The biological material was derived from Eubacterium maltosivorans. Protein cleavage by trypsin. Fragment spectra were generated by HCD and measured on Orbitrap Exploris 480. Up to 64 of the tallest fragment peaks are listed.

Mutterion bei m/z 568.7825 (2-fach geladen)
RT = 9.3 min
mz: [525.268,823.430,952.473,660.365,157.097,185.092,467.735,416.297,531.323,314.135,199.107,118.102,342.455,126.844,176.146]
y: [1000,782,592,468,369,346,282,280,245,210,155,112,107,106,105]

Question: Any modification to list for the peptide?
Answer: No, there is none to report.

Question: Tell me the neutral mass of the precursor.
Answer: M = (m/z − 1.00728) × 2 = 1135.550 Da.

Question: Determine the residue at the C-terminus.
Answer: It is arginine (R).

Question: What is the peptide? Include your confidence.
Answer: SPEYEDLKR - 99%

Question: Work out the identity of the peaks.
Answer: 157.097 is a2; 185.092 is b2; 314.135 is b3; 416.297 is y3; 467.735 is y7-H2O^2; 525.268 is y8^2; 531.323 is y4; 660.365 is y5; 823.430 is y6; 952.473 is y7